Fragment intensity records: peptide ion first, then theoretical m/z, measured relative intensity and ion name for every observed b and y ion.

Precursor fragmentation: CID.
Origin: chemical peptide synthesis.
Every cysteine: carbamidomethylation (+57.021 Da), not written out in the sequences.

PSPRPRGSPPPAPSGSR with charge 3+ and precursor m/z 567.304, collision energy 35
175.119: 11.77 (y1+)
185.092: 9.75 (b2+)
252.132: 10.00 (y5++)
262.151: 2.97 (y2+)
268.153: 1.27 (b5++)
282.145: 3.15 (b3+)
319.172: 4.07 (y3+)
336.177: 6.38 (y7++)
346.204: 10.79 (b6++)
374.714: 10.18 (b7++)
384.704: 25.87 (y8++)
406.204: 13.49 (y4+)
418.230: 53.15 (b8++)
433.230: 57.96 (y9++)
438.246: 11.46 (b4+)
466.757: 17.09 (b9++)
503.257: 56.30 (y5+)
505.257: 17.51 (y11++)
515.283: 22.24 (b10++)
535.299: 85.43 (b5+)
574.294: 12.08 (y6+)
583.307: 7.28 (y12++)
599.328: 79.45 (b12++)
631.834: 56.40 (y13++)
671.347: 100.00 (y7+)
691.370: 21.46 (b14++)
691.400: 21.46 (b6+)
719.881: 24.10 (b15++)
748.421: 13.41 (b7+)
758.411: 25.57 (y15++)
763.397: 46.64 (b16++)
768.400: 53.04 (y8+)
801.927: 18.59 (y16++)
835.453: 4.46 (b8+)
865.453: 70.71 (y9+)
932.506: 2.31 (b9+)
952.485: 8.06 (y10+)
1009.506: 15.13 (y11+)
1165.607: 0.67 (y12+)
1197.649: 0.79 (b12+)
1262.660: 0.11 (y13+)
1294.702: 0.32 (b13+)

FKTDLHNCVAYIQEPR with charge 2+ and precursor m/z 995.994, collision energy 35
377.218: 0.30 (b3+)
401.214: 8.91 (y3+)
488.267: 0.77 (y8++)
492.245: 9.59 (b4+)
529.273: 22.29 (y4+)
558.269: 0.26 (b9++)
568.282: 0.94 (y9++)
605.329: 11.46 (b5+)
625.303: 3.04 (y10++)
642.357: 27.86 (y5+)
693.833: 13.70 (y11++)
742.388: 30.47 (b6+)
750.375: 14.60 (y12++)
795.890: 1.80 (b13++)
805.420: 42.46 (y6+)
807.888: 18.54 (y13++)
856.431: 17.59 (b7+)
858.412: 48.61 (y14++)
860.412: 3.55 (b14++)
876.457: 60.30 (y7+)
922.460: 15.54 (y15++)
975.526: 35.96 (y8+)
1016.462: 8.23 (b8+)
1115.530: 31.05 (b9+)
1135.556: 46.88 (y9+)
1186.567: 21.58 (b10+)
1249.599: 100.00 (y10+)
1349.631: 27.00 (b11+)
1386.658: 74.56 (y11+)
1462.715: 26.15 (b12+)
1499.742: 34.06 (y12+)
1590.773: 16.93 (b13+)
1614.769: 6.32 (y13+)
1715.817: 7.15 (y14+)
1719.816: 56.25 (b14+)
1816.869: 1.41 (b15+)

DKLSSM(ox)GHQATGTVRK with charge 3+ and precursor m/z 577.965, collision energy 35
179.110: 0.17 (b3++)
244.129: 12.12 (b2+)
252.169: 0.79 (y4++)
266.142: 0.29 (b5++)
280.679: 0.07 (y5++)
303.214: 0.98 (y2+)
331.203: 1.12 (y6++)
357.213: 17.37 (b3+)
366.722: 0.74 (y7++)
368.171: 0.15 (b7++)
402.282: 1.51 (y3+)
430.751: 5.61 (y8++)
436.700: 3.78 (b8++)
444.245: 5.47 (b4+)
499.281: 4.30 (y9++)
500.729: 22.96 (b9++)
503.330: 4.79 (y4+)
527.791: 13.32 (y10++)
536.248: 15.77 (b10++)
560.352: 26.81 (y5+)
586.772: 1.37 (b11++)
601.309: 6.30 (y11++)
615.283: 5.68 (b12++)
644.825: 27.05 (y12++)
661.399: 25.49 (y6+)
678.313: 6.41 (b6+)
688.341: 85.79 (y13++)
715.341: 6.09 (b14++)
732.436: 22.97 (y7+)
744.883: 100.00 (y14++)
793.391: 9.30 (b15++)
808.930: 2.43 (y15++)
860.495: 7.14 (y8+)
872.393: 6.95 (b8+)
997.554: 0.09 (y9+)
1000.452: 0.25 (b9+)
1054.575: 0.82 (y10+)
1071.489: 0.26 (b10+)
1172.536: 0.07 (b11+)
1229.558: 0.10 (b12+)

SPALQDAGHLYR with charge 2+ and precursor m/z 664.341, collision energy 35
185.092: 0.83 (b2+)
256.129: 30.13 (b3+)
338.182: 29.08 (y2+)
358.696: 2.57 (y6++)
369.213: 22.53 (b4+)
416.209: 9.68 (y7++)
439.212: 1.75 (b9++)
451.266: 29.59 (y3+)
480.238: 14.01 (y8++)
497.272: 20.54 (b5+)
536.780: 53.76 (y9++)
572.299: 79.35 (y10++)
577.285: 12.15 (b11++)
588.325: 22.07 (y4+)
612.299: 50.54 (b6+)
620.825: 35.03 (y11++)
645.347: 75.15 (y5+)
683.336: 11.54 (b7+)
716.384: 68.65 (y6+)
740.357: 5.26 (b8+)
831.411: 84.33 (y7+)
877.416: 24.17 (b9+)
959.469: 100.00 (y8+)
990.500: 32.23 (b10+)
1072.553: 26.90 (y9+)
1143.591: 16.59 (y10+)
1153.564: 39.92 (b11+)
1240.643: 1.02 (y11+)

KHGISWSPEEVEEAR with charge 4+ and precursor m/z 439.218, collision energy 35
146.094: 0.01 (b4+++)
175.104: 4.03 (b5+++)
175.119: 4.03 (y1+)
188.103: 0.37 (y3++)
237.131: 0.09 (b6+++)
246.156: 5.00 (y2+)
252.624: 5.89 (y4++)
262.153: 0.39 (b5++)
266.142: 0.34 (b7+++)
266.161: 0.34 (b2+)
298.492: 0.41 (b8+++)
302.158: 14.90 (y5++)
323.183: 0.27 (b3+)
341.507: 4.23 (b9+++)
355.193: 0.87 (b6++)
366.680: 2.84 (y6++)
375.199: 17.92 (y3+)
398.709: 3.27 (b7++)
431.201: 2.98 (y7++)
447.235: 1.06 (b8++)
479.727: 1.66 (y8++)
503.572: 3.32 (b13+++)
504.241: 47.07 (y4+)
511.756: 20.14 (b9++)
523.243: 0.89 (y9++)
523.299: 0.89 (b5+)
527.251: 1.49 (b14+++)
576.278: 100.00 (b10++)
603.310: 7.03 (y5+)
616.283: 0.42 (y10++)
625.812: 16.56 (b11++)
659.799: 0.39 (y11++)
690.333: 3.59 (b12++)
709.378: 0.30 (b6+)
716.341: 0.33 (y12++)
732.352: 1.35 (y6+)
754.854: 0.51 (b13++)
790.373: 0.14 (b14++)
796.410: 0.25 (b7+)
861.395: 0.01 (y7+)
1022.505: 0.02 (b9+)
1045.480: 0.01 (y9+)

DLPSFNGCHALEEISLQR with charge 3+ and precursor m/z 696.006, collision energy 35
229.118: 15.66 (b2+)
252.150: 0.70 (y4++)
303.178: 10.00 (y2+)
326.171: 2.37 (b3+)
373.214: 3.02 (y6++)
413.203: 2.34 (b4+)
416.262: 17.88 (y3+)
437.735: 2.87 (y7++)
494.277: 8.56 (y8++)
503.294: 56.20 (y4+)
550.235: 5.82 (b10++)
560.271: 6.06 (b5+)
598.325: 8.38 (y10++)
606.777: 35.67 (b11++)
616.378: 26.29 (y5+)
671.298: 31.71 (b12++)
674.314: 30.74 (b6+)
678.340: 100.00 (y11++)
706.851: 15.67 (y12++)
731.336: 3.52 (b7+)
735.820: 51.46 (b13++)
745.420: 18.90 (y6+)
792.362: 68.41 (b14++)
835.878: 45.80 (b15++)
837.407: 20.45 (y14++)
874.463: 23.39 (y7+)
880.923: 33.54 (y15++)
891.367: 1.49 (b8+)
892.420: 10.14 (b16++)
956.449: 20.08 (b17++)
985.991: 1.50 (y17++)
987.547: 3.71 (y8+)
1028.425: 2.35 (b9+)
1058.584: 1.19 (y9+)
1099.463: 1.87 (b10+)
1195.643: 2.73 (y10+)
1212.547: 1.75 (b11+)
1341.589: 0.47 (b12+)
1355.674: 0.38 (y11+)
1470.632: 0.52 (b13+)
1583.716: 0.37 (b14+)

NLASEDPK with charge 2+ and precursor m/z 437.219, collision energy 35
147.113: 33.74 (y1+)
228.134: 10.26 (b2+)
244.166: 100.00 (y2+)
288.137: 6.30 (y5++)
299.171: 5.18 (b3+)
323.656: 10.08 (y6++)
359.193: 17.77 (y3+)
380.198: 3.61 (y7++)
488.235: 5.36 (y4+)
515.246: 80.57 (b5+)
575.267: 8.09 (y5+)
630.273: 44.56 (b6+)
646.304: 30.13 (y6+)
727.326: 22.58 (b7+)
759.388: 2.16 (y7+)

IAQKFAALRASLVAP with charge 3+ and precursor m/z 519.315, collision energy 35
185.128: 0.48 (b2+)
187.108: 6.13 (y2+)
286.176: 0.39 (y3+)
313.187: 0.28 (b3+)
330.197: 0.44 (b6++)
357.219: 0.08 (y7++)
399.260: 0.68 (y4+)
422.258: 0.40 (b8++)
449.279: 0.44 (y9++)
484.798: 0.48 (y10++)
486.292: 1.18 (y5+)
500.309: 3.50 (b9++)
535.827: 0.38 (b10++)
557.329: 0.41 (y6+)
558.332: 0.15 (y11++)
579.343: 1.70 (b11++)
588.350: 0.33 (b5+)
622.380: 0.51 (y12++)
635.885: 4.44 (b12++)
685.419: 63.57 (b13++)
686.409: 9.74 (y13++)
713.430: 0.49 (y7+)
720.938: 100.00 (b14++)
721.928: 98.54 (y14++)
730.425: 0.25 (b7+)
826.515: 0.01 (y8+)
843.509: 0.11 (b8+)
897.552: 0.02 (y9+)
1115.657: 0.02 (y11+)

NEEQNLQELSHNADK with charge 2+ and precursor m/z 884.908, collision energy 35
262.140: 3.27 (y2+)
333.177: 4.80 (y3+)
373.135: 9.63 (b3+)
447.220: 22.72 (y4+)
457.222: 0.91 (y8++)
501.194: 5.00 (b4+)
521.252: 0.69 (y9++)
577.794: 1.71 (y10++)
584.279: 35.47 (y5+)
615.237: 9.87 (b5+)
634.815: 4.52 (y11++)
661.802: 1.04 (b11++)
671.311: 100.00 (y6+)
698.844: 20.97 (y12++)
728.321: 35.40 (b6+)
754.342: 36.40 (b13++)
763.366: 82.23 (y13++)
784.395: 56.15 (y7+)
811.856: 19.73 (b14++)
827.887: 22.16 (y14++)
856.380: 14.94 (b7+)
913.437: 61.77 (y8+)
985.422: 13.67 (b8+)
1041.496: 64.99 (y9+)
1098.506: 16.91 (b9+)
1154.580: 46.44 (y10+)
1185.538: 7.87 (b10+)
1268.623: 53.81 (y11+)
1322.597: 15.72 (b11+)
1396.682: 16.69 (y12+)
1436.640: 14.82 (b12+)
1507.677: 20.46 (b13+)
1525.724: 8.61 (y13+)
1622.704: 19.21 (b14+)

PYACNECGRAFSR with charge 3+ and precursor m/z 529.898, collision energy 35
175.119: 0.64 (y1+)
205.113: 0.11 (y3++)
261.123: 7.93 (b2+)
262.151: 1.28 (y2+)
318.682: 0.27 (y5++)
332.160: 2.47 (b3+)
347.193: 1.05 (y6++)
409.219: 0.68 (y3+)
427.208: 6.22 (y7++)
480.257: 1.25 (y4+)
491.730: 2.97 (y8++)
492.191: 2.97 (b4+)
548.751: 5.76 (y9++)
554.719: 0.46 (b9++)
590.237: 0.40 (b10++)
606.234: 0.45 (b5+)
628.767: 18.91 (y10++)
636.358: 0.43 (y5+)
663.771: 0.27 (b11++)
664.285: 100.00 (y11++)
693.379: 2.15 (y6+)
707.287: 0.63 (b12++)
735.277: 0.76 (b6+)
745.817: 39.79 (y12++)
853.410: 0.19 (y7+)
895.307: 0.12 (b7+)
982.452: 0.03 (y8+)
1108.430: 0.01 (b9+)

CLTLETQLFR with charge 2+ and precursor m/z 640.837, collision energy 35
274.122: 24.48 (b2+)
322.187: 22.09 (y2+)
375.170: 25.20 (b3+)
397.214: 1.22 (y6++)
435.271: 14.58 (y3+)
453.756: 0.68 (y7++)
488.254: 5.31 (b4+)
504.280: 1.58 (y8++)
560.822: 1.51 (y9++)
563.330: 12.11 (y4+)
617.296: 19.53 (b5+)
664.378: 44.29 (y5+)
718.344: 6.38 (b6+)
793.420: 57.37 (y6+)
846.403: 6.37 (b7+)
906.504: 42.24 (y7+)
959.487: 14.92 (b8+)
1007.552: 100.00 (y8+)
1106.555: 9.45 (b9+)
1120.636: 0.48 (y9+)